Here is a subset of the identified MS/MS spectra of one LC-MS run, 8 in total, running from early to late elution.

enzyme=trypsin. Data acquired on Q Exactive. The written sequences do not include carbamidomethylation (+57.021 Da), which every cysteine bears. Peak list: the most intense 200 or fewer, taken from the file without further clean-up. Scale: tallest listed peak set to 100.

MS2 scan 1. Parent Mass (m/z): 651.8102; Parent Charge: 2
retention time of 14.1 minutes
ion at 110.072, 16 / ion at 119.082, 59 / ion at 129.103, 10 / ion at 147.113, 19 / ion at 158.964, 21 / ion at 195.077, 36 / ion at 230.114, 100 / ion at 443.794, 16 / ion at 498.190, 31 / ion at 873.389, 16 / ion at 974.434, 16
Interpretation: TQVTSQNHEMK
Confidence: very likely
PTMs: none
Molecular formula: C52H87N17O20S
Monoisotopic mass: 1301.6034 Da
Labelled peaks: 147.113 [y1+], 873.389 [y7+], 974.434 [y8+], 230.114 [b2+], 129.103 [y1-H2O+], 110.072 [imm H]

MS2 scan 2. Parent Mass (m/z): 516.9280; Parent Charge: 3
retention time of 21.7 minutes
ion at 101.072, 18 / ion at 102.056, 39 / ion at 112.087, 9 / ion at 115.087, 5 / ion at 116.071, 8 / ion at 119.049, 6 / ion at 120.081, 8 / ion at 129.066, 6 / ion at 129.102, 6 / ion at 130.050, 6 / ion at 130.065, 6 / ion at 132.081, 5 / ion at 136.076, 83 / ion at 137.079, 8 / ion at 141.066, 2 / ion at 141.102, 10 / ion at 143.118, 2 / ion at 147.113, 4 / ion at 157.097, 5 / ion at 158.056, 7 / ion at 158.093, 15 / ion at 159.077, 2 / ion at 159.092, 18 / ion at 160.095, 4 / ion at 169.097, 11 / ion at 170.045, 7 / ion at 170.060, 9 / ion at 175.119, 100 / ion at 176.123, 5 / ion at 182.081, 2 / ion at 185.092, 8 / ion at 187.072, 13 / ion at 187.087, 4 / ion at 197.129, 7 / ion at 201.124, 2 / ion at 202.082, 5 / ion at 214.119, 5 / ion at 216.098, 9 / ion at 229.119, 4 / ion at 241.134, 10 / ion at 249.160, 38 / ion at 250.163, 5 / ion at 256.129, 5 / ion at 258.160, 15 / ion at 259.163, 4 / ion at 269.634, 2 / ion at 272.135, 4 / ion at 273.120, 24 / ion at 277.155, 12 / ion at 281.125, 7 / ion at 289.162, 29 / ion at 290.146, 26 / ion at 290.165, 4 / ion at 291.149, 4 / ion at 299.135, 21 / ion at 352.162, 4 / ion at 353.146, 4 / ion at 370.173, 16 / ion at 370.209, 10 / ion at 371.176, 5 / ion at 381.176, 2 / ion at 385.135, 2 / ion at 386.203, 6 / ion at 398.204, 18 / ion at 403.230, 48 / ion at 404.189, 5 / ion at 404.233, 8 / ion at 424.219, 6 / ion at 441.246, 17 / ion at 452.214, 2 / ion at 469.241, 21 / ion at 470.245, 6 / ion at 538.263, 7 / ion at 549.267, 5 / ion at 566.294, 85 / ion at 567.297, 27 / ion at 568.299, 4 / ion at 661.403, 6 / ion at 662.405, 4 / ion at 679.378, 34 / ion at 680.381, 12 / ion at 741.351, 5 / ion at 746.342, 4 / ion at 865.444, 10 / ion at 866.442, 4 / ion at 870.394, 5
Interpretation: APSNVSQGEIYIDR
Confidence: near certain
PTMs: none
Molecular formula: C66H105N19O24
Monoisotopic mass: 1547.7580 Da
Labelled peaks: 175.119 [y1+], 290.146 [y2+], 403.230 [y3+], 566.294 [y4+], 679.378 [y5+], 865.444 [y7+], 169.097 [b2+], 256.129 [b3+], 370.173 [b4+], 469.241 [b5+], 741.351 [b8+], 870.394 [b9+], 158.093 [y1-NH3+], 272.135 [y2-H2O+], 273.120 [y2-NH3+], 386.203 [y3-NH3+], 549.267 [y4-NH3+], 424.219 [y7-H2O++], 352.162 [b4-H2O+], 353.146 [b4-NH3+], 452.214 [b5-NH3+], 538.263 [b6-H2O+], 141.102 [a2+], 441.246 [a5+], 157.097 [int PS-CO], 159.077 [int GE-CO], 185.092 [int PS], 187.072 [int GE], 201.124 [int ID-CO], 202.082 [int SN], 214.119 [int NV], 216.098 [int SQ], 229.119 [int ID], 249.160 [int IY-CO], 277.155 [int IY], 281.125 [int PSN-H2O], 299.135 [int PSN], 398.204 [int PSNV], 101.072 [imm Q], 102.056 [imm E], 112.087 [imm R-NH3], 136.076 [imm Y], 137.079 [imm Y 13C], 176.123 [y1+ 13C], 250.163 [int IY-CO 13C], 291.149 [y2+ 13C], 371.176 [b4+ 13C], 404.233 [y3+ 13C], 470.245 [b5+ 13C], 567.297 [y4+ 13C], 568.299 [y4+ 13C2], 680.381 [y5+ 13C], 866.442 [y7+ 13C]

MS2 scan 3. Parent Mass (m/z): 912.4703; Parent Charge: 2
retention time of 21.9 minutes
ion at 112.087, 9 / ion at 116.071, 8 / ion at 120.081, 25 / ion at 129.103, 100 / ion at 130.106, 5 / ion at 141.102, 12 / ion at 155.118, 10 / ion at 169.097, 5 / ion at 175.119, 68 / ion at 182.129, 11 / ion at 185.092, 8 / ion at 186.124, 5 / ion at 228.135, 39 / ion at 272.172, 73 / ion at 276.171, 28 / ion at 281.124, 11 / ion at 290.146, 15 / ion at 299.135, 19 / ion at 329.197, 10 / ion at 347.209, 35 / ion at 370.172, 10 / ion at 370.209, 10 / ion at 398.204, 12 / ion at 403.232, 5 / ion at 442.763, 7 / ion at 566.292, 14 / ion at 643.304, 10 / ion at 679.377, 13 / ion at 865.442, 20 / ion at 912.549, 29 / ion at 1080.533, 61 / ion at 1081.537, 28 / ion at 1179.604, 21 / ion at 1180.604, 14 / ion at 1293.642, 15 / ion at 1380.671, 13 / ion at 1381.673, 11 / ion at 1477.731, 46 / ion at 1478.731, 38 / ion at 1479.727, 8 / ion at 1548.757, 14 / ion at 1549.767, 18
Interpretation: FKAPSNVSQGEIYIDR
Confidence: near certain
PTMs: none
Molecular formula: C81H126N22O26
Monoisotopic mass: 1822.9214 Da
Labelled peaks: 175.119 [y1+], 290.146 [y2+], 403.232 [y3+], 566.292 [y4+], 679.377 [y5+], 865.442 [y7+], 1080.533 [y9+], 1179.604 [y10+], 1293.642 [y11+], 1380.671 [y12+], 1477.731 [y13+], 1548.757 [y14+], 276.171 [b2+], 347.209 [b3+], 329.197 [b3-H2O+], 141.102 [int AP-CO], 169.097 [int AP], 185.092 [int PS], 281.124 [int PSN-H2O], 299.135 [int PSN], 370.172 [int APSN], 398.204 [int PSNV], 112.087 [imm R-NH3], 120.081 [imm F], 1081.537 [y9+ 13C], 1180.604 [y10+ 13C], 1381.673 [y12+ 13C], 1478.731 [y13+ 13C], 1479.727 [y13+ 13C2], 1549.767 [y14+ 13C]

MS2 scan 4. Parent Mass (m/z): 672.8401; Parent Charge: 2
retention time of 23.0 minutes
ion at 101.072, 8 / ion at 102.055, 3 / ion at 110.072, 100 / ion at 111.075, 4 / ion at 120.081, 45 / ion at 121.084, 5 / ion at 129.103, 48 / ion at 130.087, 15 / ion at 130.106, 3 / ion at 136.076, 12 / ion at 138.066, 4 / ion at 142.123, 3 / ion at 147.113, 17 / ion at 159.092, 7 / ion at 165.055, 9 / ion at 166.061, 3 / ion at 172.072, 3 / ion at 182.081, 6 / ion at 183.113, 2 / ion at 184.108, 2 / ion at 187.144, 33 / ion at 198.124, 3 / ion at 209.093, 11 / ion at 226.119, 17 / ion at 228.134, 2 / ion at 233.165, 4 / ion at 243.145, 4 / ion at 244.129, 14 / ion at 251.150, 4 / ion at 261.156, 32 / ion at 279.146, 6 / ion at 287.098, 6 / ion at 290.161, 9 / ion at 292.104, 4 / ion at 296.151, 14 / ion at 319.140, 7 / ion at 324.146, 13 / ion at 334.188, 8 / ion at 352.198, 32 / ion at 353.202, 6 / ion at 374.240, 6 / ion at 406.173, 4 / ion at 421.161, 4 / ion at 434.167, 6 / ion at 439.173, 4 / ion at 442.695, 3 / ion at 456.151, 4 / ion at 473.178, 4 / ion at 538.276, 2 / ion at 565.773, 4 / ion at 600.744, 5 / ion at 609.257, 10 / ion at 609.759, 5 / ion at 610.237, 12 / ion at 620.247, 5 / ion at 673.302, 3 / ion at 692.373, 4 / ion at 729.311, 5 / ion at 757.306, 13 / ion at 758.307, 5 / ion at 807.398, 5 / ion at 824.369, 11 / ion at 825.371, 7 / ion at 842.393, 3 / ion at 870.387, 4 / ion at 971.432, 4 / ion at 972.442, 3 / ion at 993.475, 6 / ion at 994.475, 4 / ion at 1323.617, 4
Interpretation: TIHWDGNFINK
Confidence: near certain
PTMs: none
Molecular formula: C62H89N17O17
Monoisotopic mass: 1343.6622 Da
Labelled peaks: 147.113 [y1+], 261.156 [y2+], 374.240 [y3+], 692.373 [y6+], 807.398 [y7+], 993.475 [y8+], 565.773 [y9++], 352.198 [b3+], 538.276 [b4+], 824.369 [b7+], 971.432 [b8+], 129.103 [y1-H2O+], 130.087 [y1-NH3+], 243.145 [y2-H2O+], 244.129 [y2-NH3+], 334.188 [b3-H2O+], 187.144 [a2+], 172.072 [int GN], 228.134 [int IN], 251.150 [int IH], 287.098 [int DGN], 296.151 [int HW-CO], 319.140 [int GNF], 324.146 [int HW], 434.167 [int DGNF], 439.173 [int HWD], 473.178 [int WDGN], 110.072 [imm H], 120.081 [imm F], 159.092 [imm W], 111.075 [imm H 13C], 121.084 [imm F 13C], 130.106 [y1-H2O+ 13C], 353.202 [b3+ 13C], 825.371 [b7+ 13C], 972.442 [b8+ 13C], 994.475 [y8+ 13C]

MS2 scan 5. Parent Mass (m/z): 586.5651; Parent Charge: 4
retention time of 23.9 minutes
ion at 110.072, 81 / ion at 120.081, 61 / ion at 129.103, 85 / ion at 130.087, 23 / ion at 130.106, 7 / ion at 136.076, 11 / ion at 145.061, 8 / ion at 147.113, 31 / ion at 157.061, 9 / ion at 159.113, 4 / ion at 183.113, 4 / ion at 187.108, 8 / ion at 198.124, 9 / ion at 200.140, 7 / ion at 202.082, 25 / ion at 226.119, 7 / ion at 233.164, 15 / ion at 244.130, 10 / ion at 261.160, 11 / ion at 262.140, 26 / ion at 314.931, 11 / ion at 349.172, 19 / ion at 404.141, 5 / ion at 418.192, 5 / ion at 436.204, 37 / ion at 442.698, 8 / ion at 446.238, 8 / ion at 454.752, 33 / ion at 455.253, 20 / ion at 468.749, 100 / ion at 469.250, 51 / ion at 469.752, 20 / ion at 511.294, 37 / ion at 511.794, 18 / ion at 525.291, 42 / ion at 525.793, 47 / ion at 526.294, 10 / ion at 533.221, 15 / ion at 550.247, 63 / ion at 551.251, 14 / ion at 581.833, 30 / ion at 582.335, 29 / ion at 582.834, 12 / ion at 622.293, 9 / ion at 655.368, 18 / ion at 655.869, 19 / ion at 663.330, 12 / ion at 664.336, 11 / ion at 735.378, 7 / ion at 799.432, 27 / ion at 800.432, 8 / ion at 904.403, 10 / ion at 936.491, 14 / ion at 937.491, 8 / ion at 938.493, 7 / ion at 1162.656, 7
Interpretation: KSVLAADNHLIFIGSNINSSDK
Confidence: near certain
PTMs: none
Molecular formula: C102H167N29O34
Monoisotopic mass: 2342.2230 Da
Labelled peaks: 147.113 [y1+], 262.140 [y2+], 349.172 [y3+], 436.204 [y4+], 550.247 [y5+], 663.330 [y6+], 799.432 [b8+], 936.491 [b9+], 468.749 [b9++], 525.291 [b10++], 1162.656 [b11+], 581.833 [b11++], 655.368 [b12++], 129.103 [y1-H2O+], 130.087 [y1-NH3+], 244.130 [y2-H2O+], 418.192 [y4-H2O+], 533.221 [y5-NH3+], 904.403 [y9-NH3+], 198.124 [b2-H2O+], 145.061 [int GS], 159.113 [int SV-CO], 187.108 [int SV], 202.082 [int SN], 233.164 [int IF-CO], 261.160 [int IF], 404.141 [int NSSD], 110.072 [imm H], 120.081 [imm F], 130.106 [y1-H2O+ 13C], 469.250 [b9++ 13C], 469.752 [b9++ 13C2], 525.793 [b10++ 13C], 526.294 [b10++ 13C2], 551.251 [y5+ 13C], 582.335 [b11++ 13C], 582.834 [b11++ 13C2], 655.869 [b12++ 13C], 800.432 [b8+ 13C], 937.491 [b9+ 13C], 938.493 [b9+ 13C2]

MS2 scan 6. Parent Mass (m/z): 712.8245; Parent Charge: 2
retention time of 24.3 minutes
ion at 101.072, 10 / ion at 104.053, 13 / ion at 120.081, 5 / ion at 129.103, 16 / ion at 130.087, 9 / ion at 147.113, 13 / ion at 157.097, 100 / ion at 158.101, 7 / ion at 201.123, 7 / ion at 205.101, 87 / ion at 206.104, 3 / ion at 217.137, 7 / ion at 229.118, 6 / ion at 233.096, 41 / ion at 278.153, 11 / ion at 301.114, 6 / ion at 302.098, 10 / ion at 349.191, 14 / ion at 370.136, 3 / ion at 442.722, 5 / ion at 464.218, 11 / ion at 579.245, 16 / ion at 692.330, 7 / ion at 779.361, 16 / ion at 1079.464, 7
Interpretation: TMLDNASIDDAMK
Confidence: near certain
PTMs: none
Molecular formula: C57H97N15O23S2
Monoisotopic mass: 1423.6323 Da
Labelled peaks: 147.113 [y1+], 278.153 [y2+], 349.191 [y3+], 464.218 [y4+], 579.245 [y5+], 692.330 [y6+], 779.361 [y7+], 1079.464 [y10+], 233.096 [b2+], 129.103 [y1-H2O+], 130.087 [y1-NH3+], 205.101 [a2+], 201.123 [int SI], 229.118 [int LD], 301.114 [int DNA], 302.098 [int DDA], 104.053 [imm M], 206.104 [a2+ 13C]

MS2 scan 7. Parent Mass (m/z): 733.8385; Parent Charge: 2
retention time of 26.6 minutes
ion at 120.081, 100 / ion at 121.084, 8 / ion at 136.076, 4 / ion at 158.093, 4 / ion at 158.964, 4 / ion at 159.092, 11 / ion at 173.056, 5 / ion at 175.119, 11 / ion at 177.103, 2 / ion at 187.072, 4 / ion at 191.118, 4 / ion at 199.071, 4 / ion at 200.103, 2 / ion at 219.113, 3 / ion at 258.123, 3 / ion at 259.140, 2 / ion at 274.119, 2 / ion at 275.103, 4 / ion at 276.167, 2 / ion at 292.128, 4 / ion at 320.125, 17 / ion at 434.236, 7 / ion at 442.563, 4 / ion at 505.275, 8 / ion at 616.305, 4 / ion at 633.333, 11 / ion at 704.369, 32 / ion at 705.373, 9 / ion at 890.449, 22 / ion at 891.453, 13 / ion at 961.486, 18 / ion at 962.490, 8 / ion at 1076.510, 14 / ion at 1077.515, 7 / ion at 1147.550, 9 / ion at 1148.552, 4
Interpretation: DGFADAWAQAGTTR
Confidence: near certain
PTMs: none
Molecular formula: C63H91N19O22
Monoisotopic mass: 1465.6586 Da
Labelled peaks: 175.119 [y1+], 276.167 [y2+], 434.236 [y4+], 505.275 [y5+], 633.333 [y6+], 704.369 [y7+], 890.449 [y8+], 961.486 [y9+], 1076.510 [y10+], 1147.550 [y11+], 173.056 [b2+], 320.125 [b3+], 158.093 [y1-NH3+], 259.140 [y2-NH3+], 616.305 [y6-NH3+], 292.128 [a3+], 187.072 [int AD], 191.118 [int FA-CO], 200.103 [int AQ], 219.113 [int FA], 258.123 [int AW], 120.081 [imm F], 159.092 [imm W], 121.084 [imm F 13C], 705.373 [y7+ 13C], 891.453 [y8+ 13C], 962.490 [y9+ 13C], 1077.515 [y10+ 13C], 1148.552 [y11+ 13C]

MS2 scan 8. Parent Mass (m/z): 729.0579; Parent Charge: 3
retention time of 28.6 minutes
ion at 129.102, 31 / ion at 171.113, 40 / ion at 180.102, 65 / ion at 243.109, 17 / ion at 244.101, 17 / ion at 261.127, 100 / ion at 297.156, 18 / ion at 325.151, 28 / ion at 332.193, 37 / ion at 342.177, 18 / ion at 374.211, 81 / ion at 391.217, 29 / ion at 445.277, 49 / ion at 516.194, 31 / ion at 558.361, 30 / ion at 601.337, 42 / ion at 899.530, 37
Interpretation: LM[+15.9949]LINPTDSDAVGNAVILANK
Confidence: very likely
PTMs: oxidation on M2
Molecular formula: C94H161N25O32S
Monoisotopic mass: 2184.1460 Da
Labelled peaks: 332.193 [y3+], 445.277 [y4+], 558.361 [y5+], 899.530 [y9+], 261.127 [b2+], 374.211 [b3+], 601.337 [b5+], 129.102 [y1-H2O+], 171.113 [int AV], 243.109 [int GNA], 342.177 [int AVGN], 516.194 [int PTDSD]